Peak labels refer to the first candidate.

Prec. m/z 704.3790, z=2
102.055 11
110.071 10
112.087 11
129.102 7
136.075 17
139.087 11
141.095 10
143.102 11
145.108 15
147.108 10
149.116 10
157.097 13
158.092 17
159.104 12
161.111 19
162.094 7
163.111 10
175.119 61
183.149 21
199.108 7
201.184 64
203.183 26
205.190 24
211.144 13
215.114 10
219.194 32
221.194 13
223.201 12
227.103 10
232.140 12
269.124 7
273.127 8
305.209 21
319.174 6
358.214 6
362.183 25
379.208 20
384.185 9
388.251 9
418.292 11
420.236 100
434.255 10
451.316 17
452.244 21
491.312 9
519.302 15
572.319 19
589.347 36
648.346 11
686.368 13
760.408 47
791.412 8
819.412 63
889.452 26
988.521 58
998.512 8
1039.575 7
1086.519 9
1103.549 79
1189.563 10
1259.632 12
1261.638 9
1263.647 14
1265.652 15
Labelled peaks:
  175.119 y1 +R
  232.140 y2 +G
  379.208 y3 +F
  589.347 y5 +PI
  760.408 y7 +GN
  889.452 y8 +E
  988.521 y9 +V
  420.236 b1 +[iTRAQ8plex]-D
  519.302 b2 +V
  648.346 b3 +E
  819.412 b5 +GN
  158.092 y1-NH3
  215.114 y2-NH3
  362.183 y3-NH3
  572.319 y5-NH3
  686.368 y6-NH3
  491.312 a2
  183.149 internal-PI-CO
  211.144 internal-PI
  269.124 internal-GNP
  358.214 internal-PIF
  102.055 Imm-E
  112.087 Imm-R-NH3
Best candidate: [iTRAQ8plex]-DVEGNPIFGR (confident)
Modified residues: an iTRAQ 8-plex tag on the N-terminus
Calculated mass: 1406.7461 Da
Precursor neutral mass: 1406.743 Da
Order taken from the database: G4-N5, P6-I7

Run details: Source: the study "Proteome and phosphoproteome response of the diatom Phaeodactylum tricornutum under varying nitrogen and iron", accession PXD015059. The sample originates from Phaeodactylum tricornutum. Experimental condition: material: cells. Proteolysis: trypsin. These spectra were measured on LTQ Orbitrap Velos.